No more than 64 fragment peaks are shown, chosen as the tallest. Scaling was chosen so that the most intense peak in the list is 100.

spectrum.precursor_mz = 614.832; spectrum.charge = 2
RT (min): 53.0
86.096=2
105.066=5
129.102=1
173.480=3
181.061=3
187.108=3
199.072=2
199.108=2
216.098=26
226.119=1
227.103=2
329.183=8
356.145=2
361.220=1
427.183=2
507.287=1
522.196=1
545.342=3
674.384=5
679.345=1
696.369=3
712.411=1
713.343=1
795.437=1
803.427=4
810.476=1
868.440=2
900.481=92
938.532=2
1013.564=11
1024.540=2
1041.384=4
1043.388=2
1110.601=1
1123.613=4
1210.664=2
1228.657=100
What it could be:
1. SQIPEEALRVS - 0.99
Explained intensity: 90%
Backbone bonds with an ion: 8 of 10
Organism: Homo sapiens
Stretches of unproven order: S1-Q2, A7-L8
Fragment ions: imm. L/I at 86.10 | y2-H2O+ at 187.11 | b2-NH3+ at 199.07 | internal-PE-CO at 199.11 | b2+ at 216.10 | internal-PE at 227.10 | b3+ at 329.18 | internal-PEE at 356.15 | y3+ at 361.22 | internal-PEEA at 427.18 | y9++ at 507.29 | y5+ at 545.34 | y6+ at 674.38 | internal-PEEALR at 696.37 | y7+ at 803.43 | b8+ at 868.44 | y8+ at 900.48 | y9+ at 1013.56 | b9+ at 1024.54 | b10+ at 1123.61 | p+ at 1228.66

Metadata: Source organism: Homo sapiens. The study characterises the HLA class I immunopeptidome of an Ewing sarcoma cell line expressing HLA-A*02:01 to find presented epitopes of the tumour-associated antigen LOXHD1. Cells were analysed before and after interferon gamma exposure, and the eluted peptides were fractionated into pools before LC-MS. Experimental condition: run type: fraction series; strain: SK-N-MC expressing HLA-A*02:01; material: cells; health: Ewing sarcoma; treatment: untreated; extract: HLA class I peptides (bb7.2 immunoprecipitation); fraction: 7. The peptides were analyzed without enzymatic digestion. Instrument = Orbitrap Fusion.